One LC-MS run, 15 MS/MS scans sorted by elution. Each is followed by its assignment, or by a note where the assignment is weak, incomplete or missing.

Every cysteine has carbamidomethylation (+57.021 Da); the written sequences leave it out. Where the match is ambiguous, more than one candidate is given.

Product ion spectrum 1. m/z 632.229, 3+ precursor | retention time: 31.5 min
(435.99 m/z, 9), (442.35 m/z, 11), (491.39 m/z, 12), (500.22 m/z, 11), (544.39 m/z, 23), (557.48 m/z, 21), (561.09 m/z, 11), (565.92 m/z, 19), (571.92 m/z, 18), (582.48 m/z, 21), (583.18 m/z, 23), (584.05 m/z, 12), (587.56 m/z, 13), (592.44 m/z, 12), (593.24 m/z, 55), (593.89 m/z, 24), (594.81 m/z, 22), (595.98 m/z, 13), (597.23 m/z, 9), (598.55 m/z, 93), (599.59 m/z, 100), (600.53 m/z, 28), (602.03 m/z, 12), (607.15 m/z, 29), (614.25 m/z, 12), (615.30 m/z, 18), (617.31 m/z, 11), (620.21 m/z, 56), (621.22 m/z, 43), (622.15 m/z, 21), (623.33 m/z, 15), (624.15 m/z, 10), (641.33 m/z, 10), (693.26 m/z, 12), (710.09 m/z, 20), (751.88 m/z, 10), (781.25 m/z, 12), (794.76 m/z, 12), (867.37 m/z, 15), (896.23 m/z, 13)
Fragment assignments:
* 435.99 = b7²⁺
* 500.22 = b8²⁺
* 544.39 = b10-H3PO4²⁺
* 557.48 = b9²⁺
* 593.24 = b10²⁺
* 599.59 = parent-H3PO4³⁺
* 710.09 = y6
* 781.25 = y7
* 794.76 = b14²⁺
* 896.23 = y8
Hits:
  RDTDS[Phospho]DTQDANDSSCK (about even)
  RDTDSDT[Phospho]QDANDSSCK (less likely)
  RDT[Phospho]DSDTQDANDSSCK (less likely)
The fragments leave the site open.
Measured neutral mass: 1893.665 Da

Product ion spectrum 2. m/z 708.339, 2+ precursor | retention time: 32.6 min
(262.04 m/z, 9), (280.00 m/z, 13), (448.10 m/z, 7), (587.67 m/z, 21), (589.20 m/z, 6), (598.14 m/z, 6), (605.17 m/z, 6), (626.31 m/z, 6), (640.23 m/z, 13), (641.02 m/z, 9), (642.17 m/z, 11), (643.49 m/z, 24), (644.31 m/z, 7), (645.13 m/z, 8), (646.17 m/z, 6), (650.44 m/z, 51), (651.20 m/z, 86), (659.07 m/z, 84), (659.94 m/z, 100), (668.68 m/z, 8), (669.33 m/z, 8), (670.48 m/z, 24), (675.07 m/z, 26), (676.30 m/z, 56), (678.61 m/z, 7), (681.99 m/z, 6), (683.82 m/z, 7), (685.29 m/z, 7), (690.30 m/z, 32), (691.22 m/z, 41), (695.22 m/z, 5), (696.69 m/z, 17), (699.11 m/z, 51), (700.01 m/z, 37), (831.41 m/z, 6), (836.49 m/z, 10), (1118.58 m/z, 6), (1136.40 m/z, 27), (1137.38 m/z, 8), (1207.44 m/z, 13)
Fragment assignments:
* 262.04 = b3-H2O
* 280.00 = b3
* 448.10 = b5
* 640.23 = y13²⁺
* 659.07 = parent-H3PO4²⁺
* 685.29 = b8-H2O
* 695.22 = y6-H2O
* 699.11 = parent-H2O²⁺
* 831.41 = b9
* 1118.58 = y11-H2O
* 1136.40 = y11
* 1137.38 = y11 13C
* 1207.44 = y12
Hits:
  HAAPAPSAKSS[Phospho]PSK (about even)
  HAAPAPSAKS[Phospho]SPSK (less likely)
  HAAPAPSAKSSPS[Phospho]K (less likely)
The fragments leave the site open.
Measured neutral mass: 1414.663 Da

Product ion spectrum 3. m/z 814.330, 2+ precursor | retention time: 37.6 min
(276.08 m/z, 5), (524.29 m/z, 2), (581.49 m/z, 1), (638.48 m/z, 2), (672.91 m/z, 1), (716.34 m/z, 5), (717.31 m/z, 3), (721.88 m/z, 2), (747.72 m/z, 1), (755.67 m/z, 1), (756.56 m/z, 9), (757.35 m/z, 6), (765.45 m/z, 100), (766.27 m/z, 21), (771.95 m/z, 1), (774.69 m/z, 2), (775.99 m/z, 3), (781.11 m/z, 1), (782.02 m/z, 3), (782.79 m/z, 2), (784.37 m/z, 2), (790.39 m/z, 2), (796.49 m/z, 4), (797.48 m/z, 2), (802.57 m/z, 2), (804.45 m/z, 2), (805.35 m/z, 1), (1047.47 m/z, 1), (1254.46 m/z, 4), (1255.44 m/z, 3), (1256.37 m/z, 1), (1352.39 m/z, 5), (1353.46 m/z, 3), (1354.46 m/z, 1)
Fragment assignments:
* 276.08 = y2
* 524.29 = y8²⁺
* 638.48 = y10²⁺
* 721.88 = y11²⁺
* 765.45 = parent-H3PO4²⁺
* 1254.46 = b11-H3PO4
* 1255.44 = b11-H3PO4 13C
* 1352.39 = b11
* 1353.46 = b11 13C
Hits:
  ANS[Phospho]LDNERCPDTR (highly likely)
Formula: C59H99N22O28PS
Measured neutral mass: 1626.645 Da

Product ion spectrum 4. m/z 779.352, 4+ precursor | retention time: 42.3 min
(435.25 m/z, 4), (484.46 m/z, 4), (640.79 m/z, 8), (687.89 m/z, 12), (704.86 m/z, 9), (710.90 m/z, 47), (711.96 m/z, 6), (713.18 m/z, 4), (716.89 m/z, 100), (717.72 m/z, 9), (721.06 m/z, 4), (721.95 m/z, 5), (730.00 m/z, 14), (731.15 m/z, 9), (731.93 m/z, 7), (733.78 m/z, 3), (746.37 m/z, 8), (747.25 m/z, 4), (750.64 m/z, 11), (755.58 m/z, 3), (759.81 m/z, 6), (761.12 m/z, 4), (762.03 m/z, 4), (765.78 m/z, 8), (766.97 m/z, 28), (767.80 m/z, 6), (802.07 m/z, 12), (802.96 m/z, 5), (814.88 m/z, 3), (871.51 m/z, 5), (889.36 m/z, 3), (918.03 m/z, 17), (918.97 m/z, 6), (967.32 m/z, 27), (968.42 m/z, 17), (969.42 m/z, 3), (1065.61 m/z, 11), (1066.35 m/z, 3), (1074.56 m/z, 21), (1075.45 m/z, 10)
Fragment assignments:
* 435.25 = b9-H3PO4²⁺
* 640.79 = b12²⁺
* 687.89 = y13²⁺
* 710.90 = y22-H2O³⁺
* 716.89 = y22³⁺
* 766.97 = y15²⁺
* 889.36 = y18²⁺
* 918.03 = y19²⁺
* 967.32 = b9
* 1065.61 = y22-H2O²⁺
* 1074.56 = y22²⁺
Hits:
  KLSSSES[Phospho]PAPDTGSSAASGEADTSRPGTQQK (about even)
  KLS[Phospho]SSESPAPDTGSSAASGEADTSRPGTQQK (less likely)
  KLSS[Phospho]SESPAPDTGSSAASGEADTSRPGTQQK (less likely)
  KLSSS[Phospho]ESPAPDTGSSAASGEADTSRPGTQQK (less likely)
The fragments leave the site open.
Measured neutral mass: 3113.379 Da

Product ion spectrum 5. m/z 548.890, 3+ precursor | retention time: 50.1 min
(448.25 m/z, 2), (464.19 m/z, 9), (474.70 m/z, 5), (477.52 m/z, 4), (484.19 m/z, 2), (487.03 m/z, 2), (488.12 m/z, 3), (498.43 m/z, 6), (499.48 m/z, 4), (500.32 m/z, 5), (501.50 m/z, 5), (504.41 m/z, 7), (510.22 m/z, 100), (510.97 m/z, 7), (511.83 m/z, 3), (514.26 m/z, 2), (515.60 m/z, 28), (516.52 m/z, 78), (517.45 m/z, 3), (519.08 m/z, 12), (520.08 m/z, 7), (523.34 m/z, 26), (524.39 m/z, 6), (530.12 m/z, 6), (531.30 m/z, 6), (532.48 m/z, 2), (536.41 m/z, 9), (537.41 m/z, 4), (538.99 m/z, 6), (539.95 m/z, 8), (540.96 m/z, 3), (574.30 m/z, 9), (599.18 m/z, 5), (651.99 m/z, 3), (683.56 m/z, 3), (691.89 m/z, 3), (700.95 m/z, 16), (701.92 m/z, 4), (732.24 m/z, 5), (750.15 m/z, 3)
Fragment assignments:
* 498.43 = b4
* 500.32 = b9-H3PO4²⁺
* 516.52 = parent-H3PO4³⁺
* 574.30 = y9²⁺
* 700.95 = b12-H3PO4²⁺
Hits:
  DRLITT[Phospho]DSDGT[Phospho]YK (less likely)
  DRLITTDS[Phospho]DGT[Phospho]YK (less likely)
  DRLITT[Phospho]DS[Phospho]DGTYK (less likely)
  DRLITT[Phospho]DSDGTY[Phospho]K (less likely)
The fragments leave the site open.
Measured neutral mass: 1643.648 Da

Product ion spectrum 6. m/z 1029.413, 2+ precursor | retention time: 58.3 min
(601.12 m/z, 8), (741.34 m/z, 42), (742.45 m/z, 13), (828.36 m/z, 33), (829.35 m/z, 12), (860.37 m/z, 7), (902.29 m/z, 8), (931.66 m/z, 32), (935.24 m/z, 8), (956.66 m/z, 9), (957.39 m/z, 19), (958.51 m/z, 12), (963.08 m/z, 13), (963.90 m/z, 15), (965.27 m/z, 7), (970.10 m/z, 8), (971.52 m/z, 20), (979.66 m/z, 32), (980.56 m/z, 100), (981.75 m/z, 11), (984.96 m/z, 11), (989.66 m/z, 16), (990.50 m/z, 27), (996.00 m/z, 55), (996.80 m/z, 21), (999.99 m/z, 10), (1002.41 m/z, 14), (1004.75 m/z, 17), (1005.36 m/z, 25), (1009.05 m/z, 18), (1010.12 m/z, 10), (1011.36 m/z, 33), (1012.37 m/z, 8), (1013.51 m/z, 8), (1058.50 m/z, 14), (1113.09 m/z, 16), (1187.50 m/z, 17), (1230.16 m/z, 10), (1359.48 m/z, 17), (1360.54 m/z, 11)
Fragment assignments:
* 601.12 = b6-H3PO4
* 741.34 = y6
* 742.45 = y6 13C
* 828.36 = y7
* 829.35 = y7 13C
* 902.29 = b9-H3PO4
* 957.39 = y8
* 958.51 = y8 13C
* 965.27 = y17²⁺
* 980.56 = parent-H3PO4²⁺
* 1058.50 = y9
* 1187.50 = y10
* 1230.16 = b11
* 1359.48 = y12
* 1360.54 = y12 13C
Hits:
  ESDS[Phospho]AEGDETESPEQLVR (about even)
  ES[Phospho]DSAEGDETESPEQLVR (about even)
The fragments leave the site open.
Measured neutral mass: 2056.811 Da

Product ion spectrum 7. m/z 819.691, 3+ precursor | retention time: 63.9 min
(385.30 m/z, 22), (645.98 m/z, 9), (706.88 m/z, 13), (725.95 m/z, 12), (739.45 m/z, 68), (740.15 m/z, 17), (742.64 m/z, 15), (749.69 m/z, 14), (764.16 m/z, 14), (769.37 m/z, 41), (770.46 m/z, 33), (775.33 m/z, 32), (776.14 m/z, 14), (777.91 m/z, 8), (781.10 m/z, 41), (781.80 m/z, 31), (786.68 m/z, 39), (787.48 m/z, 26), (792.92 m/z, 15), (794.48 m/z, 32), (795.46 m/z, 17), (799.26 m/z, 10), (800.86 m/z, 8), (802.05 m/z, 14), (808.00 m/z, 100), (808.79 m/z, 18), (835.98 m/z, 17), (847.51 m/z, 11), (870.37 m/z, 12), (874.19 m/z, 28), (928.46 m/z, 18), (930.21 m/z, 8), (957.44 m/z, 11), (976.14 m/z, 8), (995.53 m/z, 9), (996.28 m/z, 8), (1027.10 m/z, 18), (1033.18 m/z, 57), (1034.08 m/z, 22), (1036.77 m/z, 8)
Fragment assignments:
* 385.30 = y7²⁺
* 764.16 = y14²⁺ or b7
* 769.37 = y7
* 786.68 = parent-H3PO4³⁺
* 794.48 = b14²⁺
* 835.98 = b15-H2O²⁺
* 847.51 = y15²⁺
* 870.37 = y8
* 930.21 = b9-H3PO4
Hits:
  DVATS[Phospho]PIS[Phospho]PTENNTTPPDALTR (about even)
  DVAT[Phospho]SPIS[Phospho]PTENNTTPPDALTR (less likely)
The fragments leave the site open.
Measured neutral mass: 2456.051 Da

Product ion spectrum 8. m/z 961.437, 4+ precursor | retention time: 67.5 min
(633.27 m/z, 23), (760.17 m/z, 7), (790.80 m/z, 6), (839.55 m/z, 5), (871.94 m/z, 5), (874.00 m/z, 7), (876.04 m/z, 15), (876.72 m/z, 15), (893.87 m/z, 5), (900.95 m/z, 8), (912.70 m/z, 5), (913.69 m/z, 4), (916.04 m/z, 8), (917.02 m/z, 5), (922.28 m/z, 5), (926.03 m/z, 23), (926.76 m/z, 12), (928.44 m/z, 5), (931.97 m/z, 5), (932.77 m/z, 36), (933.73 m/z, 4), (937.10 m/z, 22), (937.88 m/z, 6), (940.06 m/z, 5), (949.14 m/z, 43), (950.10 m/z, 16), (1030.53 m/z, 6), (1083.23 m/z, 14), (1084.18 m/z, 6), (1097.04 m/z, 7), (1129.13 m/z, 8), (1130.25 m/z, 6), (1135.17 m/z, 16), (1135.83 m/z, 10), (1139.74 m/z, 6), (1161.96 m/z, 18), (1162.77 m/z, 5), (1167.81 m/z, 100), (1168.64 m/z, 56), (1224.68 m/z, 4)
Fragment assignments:
* 633.27 = y17³⁺
* 790.80 = b15-H3PO4²⁺
* 937.10 = parent-H3PO4⁴⁺
* 949.14 = y17²⁺
* 1083.23 = y19²⁺
* 1135.83 = b20²⁺
* 1139.74 = y20²⁺
* 1167.81 = y30³⁺
* 1224.68 = b11
Hits:
  ATAVPDSLCKT[Phospho]PEDIST[Phospho]PPEGTKPCLQTPVTSER (less likely)
  ATAVPDS[Phospho]LCKTPEDIST[Phospho]PPEGTKPCLQTPVTSER (less likely)
  ATAVPDSLCKT[Phospho]PEDIS[Phospho]TPPEGTKPCLQTPVTSER (less likely)
  AT[Phospho]AVPDSLCKTPEDIST[Phospho]PPEGTKPCLQTPVTSER (less likely)
The fragments leave the site open.
Measured neutral mass: 3841.719 Da

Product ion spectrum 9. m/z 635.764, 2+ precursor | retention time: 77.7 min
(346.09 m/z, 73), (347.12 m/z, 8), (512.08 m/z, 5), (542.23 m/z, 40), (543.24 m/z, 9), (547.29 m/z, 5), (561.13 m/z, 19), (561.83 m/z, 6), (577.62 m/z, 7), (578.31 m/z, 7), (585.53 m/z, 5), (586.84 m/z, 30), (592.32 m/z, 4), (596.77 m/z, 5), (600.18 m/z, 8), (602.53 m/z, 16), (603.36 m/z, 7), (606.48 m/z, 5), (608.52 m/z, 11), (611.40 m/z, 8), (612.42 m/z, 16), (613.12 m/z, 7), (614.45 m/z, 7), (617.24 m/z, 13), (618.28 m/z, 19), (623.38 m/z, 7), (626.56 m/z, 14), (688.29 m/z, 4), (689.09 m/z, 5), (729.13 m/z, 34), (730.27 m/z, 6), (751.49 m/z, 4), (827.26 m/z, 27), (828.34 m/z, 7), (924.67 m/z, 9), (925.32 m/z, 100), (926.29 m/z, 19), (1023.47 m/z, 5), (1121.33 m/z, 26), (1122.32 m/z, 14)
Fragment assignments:
* 346.09 = y3
* 542.23 = y5
* 543.24 = y5 13C
* 586.84 = parent-H3PO4²⁺
* 623.38 = y6-H2O
* 626.56 = parent-H2O²⁺
* 729.13 = b6
* 730.27 = b6 13C
* 827.26 = b8-H3PO4
* 828.34 = b8-H3PO4 13C
* 925.32 = b8
* 926.29 = b8 13C
* 1023.47 = b10-H3PO4
* 1121.33 = b10
* 1122.32 = b10 13C
Hits:
  S[Phospho]PTS[Phospho]PVPVPVM (more likely than not)
  SPT[Phospho]S[Phospho]PVPVPVM (less likely)
  S[Phospho]PT[Phospho]SPVPVPVM (less likely)
The fragments leave the site open.
Measured neutral mass: 1269.513 Da

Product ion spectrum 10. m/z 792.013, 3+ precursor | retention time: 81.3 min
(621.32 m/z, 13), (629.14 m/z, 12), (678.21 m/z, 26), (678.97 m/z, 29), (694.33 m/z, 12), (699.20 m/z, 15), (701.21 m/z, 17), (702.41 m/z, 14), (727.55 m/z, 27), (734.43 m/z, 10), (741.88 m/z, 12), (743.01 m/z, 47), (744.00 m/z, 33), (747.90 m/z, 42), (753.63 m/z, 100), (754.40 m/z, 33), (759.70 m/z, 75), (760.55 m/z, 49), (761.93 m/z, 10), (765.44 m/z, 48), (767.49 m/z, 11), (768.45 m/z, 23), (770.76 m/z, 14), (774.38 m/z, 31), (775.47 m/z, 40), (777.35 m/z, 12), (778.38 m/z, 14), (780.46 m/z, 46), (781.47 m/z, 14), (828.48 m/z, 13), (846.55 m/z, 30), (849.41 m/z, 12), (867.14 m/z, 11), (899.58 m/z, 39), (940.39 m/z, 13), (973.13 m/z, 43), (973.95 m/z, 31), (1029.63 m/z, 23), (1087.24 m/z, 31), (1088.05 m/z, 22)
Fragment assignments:
* 621.32 = y11²⁺
* 678.21 = b6
* 694.33 = b12²⁺
* 699.20 = y12²⁺
* 743.01 = y13²⁺
* 759.70 = parent-H3PO4³⁺
* 777.35 = b7 or b14-H3PO4²⁺
* 899.58 = y16²⁺
* 940.39 = b16²⁺
* 973.13 = y17²⁺
* 1029.63 = y18²⁺
* 1087.24 = y19²⁺
Hits:
  NSDLFTVLSRSS[Phospho]S[Phospho]PDLSSSSK (less likely)
  NSDLFTVLSRS[Phospho]SS[Phospho]PDLSSSSK (less likely)
  NSDLFTVLS[Phospho]RSSS[Phospho]PDLSSSSK (less likely)
  NSDLFTVLSRSSS[Phospho]PDLS[Phospho]SSSK (less likely)
The fragments leave the site open.
Measured neutral mass: 2373.017 Da

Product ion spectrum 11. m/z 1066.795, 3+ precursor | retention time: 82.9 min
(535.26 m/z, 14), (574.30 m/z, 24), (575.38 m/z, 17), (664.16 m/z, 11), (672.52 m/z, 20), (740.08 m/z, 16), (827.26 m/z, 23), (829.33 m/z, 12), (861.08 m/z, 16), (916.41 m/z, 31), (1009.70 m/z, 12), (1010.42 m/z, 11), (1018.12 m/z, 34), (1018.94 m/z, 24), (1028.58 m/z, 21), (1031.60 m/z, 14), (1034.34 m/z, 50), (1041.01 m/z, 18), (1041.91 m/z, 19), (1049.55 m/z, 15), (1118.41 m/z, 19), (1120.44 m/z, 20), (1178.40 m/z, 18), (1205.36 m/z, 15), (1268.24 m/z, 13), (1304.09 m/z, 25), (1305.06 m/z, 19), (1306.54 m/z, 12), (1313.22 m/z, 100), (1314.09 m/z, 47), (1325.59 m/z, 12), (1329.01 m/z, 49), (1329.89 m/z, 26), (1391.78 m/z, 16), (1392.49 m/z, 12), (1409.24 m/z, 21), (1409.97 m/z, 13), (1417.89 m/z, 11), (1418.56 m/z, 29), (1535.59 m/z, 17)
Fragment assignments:
* 535.26 = y5
* 574.30 = b5
* 664.16 = y6
* 740.08 = y14²⁺
* 827.26 = y7
* 861.08 = b15²⁺
* 1034.34 = parent-H3PO4³⁺
* 1041.01 = b19²⁺
* 1118.41 = y10
* 1205.36 = y11
* 1268.24 = b23²⁺
* 1304.09 = y24-H2O²⁺
* 1313.22 = y24²⁺
* 1409.24 = y26-H2O²⁺
* 1418.56 = y26²⁺ or y27-H3PO4²⁺
Hits:
  YTVPLPS[Phospho]PVQDSENLSGESGSFYEGTDDK (more likely than not)
  YTVPLPSPVQDS[Phospho]ENLSGESGSFYEGTDDK (less likely)
The fragments leave the site open.
Measured neutral mass: 3197.363 Da

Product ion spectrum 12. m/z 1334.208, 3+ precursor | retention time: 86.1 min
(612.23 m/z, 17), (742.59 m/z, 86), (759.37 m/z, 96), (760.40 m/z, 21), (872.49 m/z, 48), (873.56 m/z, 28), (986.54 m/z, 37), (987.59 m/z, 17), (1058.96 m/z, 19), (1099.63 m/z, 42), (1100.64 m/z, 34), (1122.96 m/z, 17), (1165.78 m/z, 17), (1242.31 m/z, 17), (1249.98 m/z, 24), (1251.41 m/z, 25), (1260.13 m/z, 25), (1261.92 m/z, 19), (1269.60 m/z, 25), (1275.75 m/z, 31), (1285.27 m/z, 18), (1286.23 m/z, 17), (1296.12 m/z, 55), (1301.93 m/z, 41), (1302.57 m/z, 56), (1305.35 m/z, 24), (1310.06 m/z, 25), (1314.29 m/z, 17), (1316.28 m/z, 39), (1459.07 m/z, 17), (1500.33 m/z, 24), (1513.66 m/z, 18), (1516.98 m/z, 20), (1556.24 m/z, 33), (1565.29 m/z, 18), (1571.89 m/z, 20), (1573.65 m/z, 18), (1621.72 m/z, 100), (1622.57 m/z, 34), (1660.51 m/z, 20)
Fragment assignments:
* 742.59 = y14²⁺
* 759.37 = y7
* 760.40 = y7 13C
* 872.49 = y8
* 873.56 = y8 13C
* 986.54 = y9
* 987.59 = y9 13C
* 1099.63 = y10
* 1100.64 = y10 13C
* 1122.96 = b18²⁺ or y21²⁺
* 1251.41 = y23²⁺
* 1301.93 = parent-H3PO4³⁺
* 1302.57 = b23-H3PO4²⁺
* 1316.28 = y24²⁺
* 1459.07 = b26-H3PO4²⁺
* 1556.24 = b27-H2O²⁺
* 1565.29 = b27²⁺
* 1621.72 = b28²⁺
Hits:
  DETEYEYS[Phospho]GSEEEEEENDSGEPSSILNLPGESTLR (less likely)
  DET[Phospho]EYEYSGSEEEEEENDSGEPSSILNLPGESTLR (less likely)
  DETEYEYSGS[Phospho]EEEEEENDSGEPSSILNLPGESTLR (less likely)
  DETEYEY[Phospho]SGSEEEEEENDSGEPSSILNLPGESTLR (less likely)
The fragments leave the site open.
Measured neutral mass: 3999.602 Da

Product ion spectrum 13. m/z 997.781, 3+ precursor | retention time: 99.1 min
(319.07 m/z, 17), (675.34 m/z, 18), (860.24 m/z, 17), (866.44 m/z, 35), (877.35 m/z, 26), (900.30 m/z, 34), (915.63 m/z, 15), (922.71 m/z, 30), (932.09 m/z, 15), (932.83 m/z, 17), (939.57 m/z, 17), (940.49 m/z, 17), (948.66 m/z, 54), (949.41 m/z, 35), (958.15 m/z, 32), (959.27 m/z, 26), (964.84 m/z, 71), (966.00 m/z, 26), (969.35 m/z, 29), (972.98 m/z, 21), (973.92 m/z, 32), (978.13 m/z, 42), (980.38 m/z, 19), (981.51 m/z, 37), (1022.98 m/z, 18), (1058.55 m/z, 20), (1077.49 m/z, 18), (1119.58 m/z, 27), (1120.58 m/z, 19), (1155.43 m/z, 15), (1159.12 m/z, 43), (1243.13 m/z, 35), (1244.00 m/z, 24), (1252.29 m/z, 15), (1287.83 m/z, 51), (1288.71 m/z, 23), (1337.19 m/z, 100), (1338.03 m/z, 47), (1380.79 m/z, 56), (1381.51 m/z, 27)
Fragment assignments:
* 319.07 = y3
* 675.34 = y6
* 877.35 = y8
* 922.71 = b18²⁺
* 948.66 = y9
* 958.15 = b19²⁺
* 964.84 = parent-H3PO4³⁺
* 973.92 = b20-H3PO4²⁺
* 1077.49 = y10
* 1159.12 = b23²⁺
* 1243.13 = b24-H2O²⁺
* 1252.29 = b24²⁺
* 1287.83 = b25²⁺
* 1337.19 = b26²⁺
* 1380.79 = b27²⁺
Hits:
  LDS[Phospho]PPPSPITEASEAAEAAEADSWAVSGR (less likely)
  LDSPPPS[Phospho]PITEASEAAEAAEADSWAVSGR (less likely)
The fragments leave the site open.
Measured neutral mass: 2990.321 Da

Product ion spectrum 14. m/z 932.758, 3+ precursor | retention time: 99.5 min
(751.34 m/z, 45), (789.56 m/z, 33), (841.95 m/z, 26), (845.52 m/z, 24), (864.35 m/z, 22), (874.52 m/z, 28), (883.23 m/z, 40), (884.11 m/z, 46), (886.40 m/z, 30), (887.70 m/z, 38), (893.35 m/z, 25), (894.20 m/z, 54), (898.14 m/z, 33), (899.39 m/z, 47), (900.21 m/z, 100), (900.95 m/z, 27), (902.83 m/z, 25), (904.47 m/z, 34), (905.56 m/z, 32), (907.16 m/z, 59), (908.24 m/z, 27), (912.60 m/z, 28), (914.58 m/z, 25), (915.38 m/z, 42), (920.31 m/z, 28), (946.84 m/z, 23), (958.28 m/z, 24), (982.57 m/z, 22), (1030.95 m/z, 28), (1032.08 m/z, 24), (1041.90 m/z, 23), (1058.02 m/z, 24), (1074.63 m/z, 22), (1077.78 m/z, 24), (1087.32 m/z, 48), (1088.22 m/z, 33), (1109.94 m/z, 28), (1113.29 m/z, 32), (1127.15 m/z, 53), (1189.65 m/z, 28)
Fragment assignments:
* 751.34 = y13²⁺
* 841.95 = y14²⁺
* 864.35 = y7-NH3
* 898.14 = y16-H3PO4²⁺ or y15²⁺
* 900.21 = parent-H3PO4³⁺
* 904.47 = b9
* 915.38 = b17²⁺
* 946.84 = y16²⁺
* 958.28 = b18²⁺
* 982.57 = y17²⁺
* 1030.95 = y18²⁺
* 1074.63 = y19²⁺
Hits:
  DEPPPLSPAPLT[Phospho]PAT[Phospho]PSSLDPFFSR (about even)
  DEPPPLSPAPLT[Phospho]PATPSSLDPFFS[Phospho]R (less likely)
  DEPPPLSPAPLT[Phospho]PATPSS[Phospho]LDPFFSR (less likely)
  DEPPPLSPAPLT[Phospho]PATPS[Phospho]SLDPFFSR (less likely)
The fragments leave the site open.
Measured neutral mass: 2795.252 Da

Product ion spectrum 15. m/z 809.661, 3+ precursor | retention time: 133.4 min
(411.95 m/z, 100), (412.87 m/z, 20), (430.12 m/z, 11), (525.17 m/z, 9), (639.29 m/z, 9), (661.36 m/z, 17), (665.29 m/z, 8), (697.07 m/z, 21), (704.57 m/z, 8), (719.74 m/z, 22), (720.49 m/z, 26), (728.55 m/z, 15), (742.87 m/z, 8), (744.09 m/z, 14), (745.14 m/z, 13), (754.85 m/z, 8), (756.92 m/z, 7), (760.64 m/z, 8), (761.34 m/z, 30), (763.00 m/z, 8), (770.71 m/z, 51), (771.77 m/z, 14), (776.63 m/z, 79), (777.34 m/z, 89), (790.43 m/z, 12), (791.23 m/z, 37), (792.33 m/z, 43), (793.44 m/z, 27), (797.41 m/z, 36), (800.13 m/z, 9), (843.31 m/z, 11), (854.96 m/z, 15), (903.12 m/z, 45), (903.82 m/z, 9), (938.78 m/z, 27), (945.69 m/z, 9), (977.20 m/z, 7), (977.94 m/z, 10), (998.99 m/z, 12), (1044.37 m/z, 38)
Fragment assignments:
* 525.17 = b6-H3PO4
* 728.55 = y12²⁺ or b13²⁺
* 744.09 = y6
* 763.00 = a8
* 777.34 = parent-H3PO4³⁺
* 791.23 = b8
* 843.31 = y7
* 903.12 = y15²⁺
* 938.78 = y16²⁺
* 945.69 = b18-H3PO4²⁺
* 1044.37 = y18²⁺
Hits:
  DGS[Phospho]PDAPAT[Phospho]PEKEEVAFSEYK (highly likely)
Formula: C99H149N23O44P2
Measured neutral mass: 2425.961 Da

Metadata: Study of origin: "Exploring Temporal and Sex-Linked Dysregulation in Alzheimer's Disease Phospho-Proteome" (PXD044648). The sample comes from Mus musculus. Conditions of this sample: material: hippocampus; time: 9 months of age; extract: TiO2-enriched phosphopeptides. Proteolysis was carried out with trypsin. The peptide ions were fragmented by CID; the mass spectrometer was LTQ Orbitrap Elite. Fragment m/z values are accurate only to about 0.5.